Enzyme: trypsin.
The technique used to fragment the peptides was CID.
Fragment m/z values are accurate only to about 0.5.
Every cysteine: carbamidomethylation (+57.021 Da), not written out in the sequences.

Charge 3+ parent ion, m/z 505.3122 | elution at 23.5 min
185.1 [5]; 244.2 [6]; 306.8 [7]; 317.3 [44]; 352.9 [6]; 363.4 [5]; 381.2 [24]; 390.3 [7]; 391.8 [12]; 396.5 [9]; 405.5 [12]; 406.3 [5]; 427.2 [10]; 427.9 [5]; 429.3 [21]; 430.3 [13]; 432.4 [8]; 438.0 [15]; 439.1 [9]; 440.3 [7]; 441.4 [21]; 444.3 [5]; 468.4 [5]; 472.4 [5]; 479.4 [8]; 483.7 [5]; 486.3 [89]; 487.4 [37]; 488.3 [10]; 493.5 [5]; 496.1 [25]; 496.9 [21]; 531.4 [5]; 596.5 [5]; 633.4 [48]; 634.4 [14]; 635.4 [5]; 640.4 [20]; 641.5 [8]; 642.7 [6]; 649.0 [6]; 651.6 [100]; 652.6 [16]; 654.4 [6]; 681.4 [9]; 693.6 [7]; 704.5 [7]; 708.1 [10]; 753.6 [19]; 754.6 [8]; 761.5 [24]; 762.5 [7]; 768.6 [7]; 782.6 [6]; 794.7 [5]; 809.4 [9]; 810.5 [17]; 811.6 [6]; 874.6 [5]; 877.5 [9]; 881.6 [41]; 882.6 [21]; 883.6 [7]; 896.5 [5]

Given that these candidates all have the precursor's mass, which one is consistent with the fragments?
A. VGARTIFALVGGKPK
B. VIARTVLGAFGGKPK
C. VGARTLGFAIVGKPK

Pick B, VIARTVLGAFGGKPK. Matched b and y ions by option: 5 for A, 22 for B and 7 for C.

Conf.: almost certain, 99%
Peak assignments:
m/z 651.6: y13++
m/z 486.3: y5
m/z 633.4: y6
m/z 317.3: y6++
m/z 881.6: b9
m/z 381.2: y8++
m/z 761.5: y8
m/z 882.6: b9 isotope
m/z 429.3: y4
m/z 441.4: b9++
m/z 640.4: b6
m/z 753.6: b7
m/z 810.5: b8
m/z 438.0: y9++
m/z 634.4: y6 isotope
m/z 708.1: y14++
m/z 432.4: b9-H2O++
m/z 754.6: b7 isotope
m/z 641.5: b6 isotope
m/z 440.3: b4
m/z 704.5: y7
m/z 762.5: y8 isotope
m/z 811.6: b8 isotope
m/z 352.9: y7++
m/z 244.2: y2
m/z 468.4: y5-H2O
m/z 874.6: y9
m/z 185.1: a2